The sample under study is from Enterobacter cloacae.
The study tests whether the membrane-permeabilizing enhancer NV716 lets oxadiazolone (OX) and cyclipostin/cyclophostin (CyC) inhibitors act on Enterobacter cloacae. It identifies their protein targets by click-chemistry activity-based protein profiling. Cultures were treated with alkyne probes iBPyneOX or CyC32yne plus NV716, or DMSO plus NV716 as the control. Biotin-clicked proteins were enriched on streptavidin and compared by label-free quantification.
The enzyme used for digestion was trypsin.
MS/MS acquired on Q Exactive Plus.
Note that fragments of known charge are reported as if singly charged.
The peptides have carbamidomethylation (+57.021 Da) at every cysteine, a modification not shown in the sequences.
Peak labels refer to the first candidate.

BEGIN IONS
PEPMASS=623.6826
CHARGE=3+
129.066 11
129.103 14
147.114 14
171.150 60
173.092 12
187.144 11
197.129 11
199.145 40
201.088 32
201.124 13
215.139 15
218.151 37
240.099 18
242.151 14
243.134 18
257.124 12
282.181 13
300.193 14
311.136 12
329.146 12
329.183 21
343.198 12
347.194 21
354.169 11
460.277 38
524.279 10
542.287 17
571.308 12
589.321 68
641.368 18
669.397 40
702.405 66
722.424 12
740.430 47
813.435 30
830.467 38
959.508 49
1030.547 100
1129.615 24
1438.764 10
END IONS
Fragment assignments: 147.114 y1, 218.151 y2, 347.194 y3, 460.277 y4, 589.321 y5, 702.405 y6, 830.467 y7, 959.508 y8, 1030.547 y9, 1129.615 y10, 199.145 b2, 300.193 b3, 669.397 b6, 740.430 b7, 129.103 y1-H2O, 201.124 y2-NH3, 329.183 y3-H2O, 571.308 y5-H2O, 813.435 y7-NH3, 1438.764 y13-H2O, 282.181 b3-H2O, 722.424 b7-H2O, 171.150 a2, 173.092 int. AE-CO, 187.144 int. TL-CO, 197.129 int. TL-H2O, 201.088 int. AE, 215.139 int. TL, 242.151 int. LQ, 243.134 int. LE, 257.124 int. QQ, 311.136 int. AEQ-H2O, 329.146 int. AEQ, 343.198 int. TLQ
What it could be: {"VVTLQQAVAEQLELEAK": 0.99}
Elemental formula: C82H141N21O28
Calculated monoisotopic mass: 1868.0255 Da
Precursor mass error: +0.3 ppm
Matched intensity: 92%
Bond coverage: 13 of 16
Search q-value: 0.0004
Protein match: D-cysteine desulfhydrase (dcyD, A0A7H8UFF6)
Location: 231-247
Protein's organism: Enterobacter cloacae
Residues the ladder does not order: L4-Q6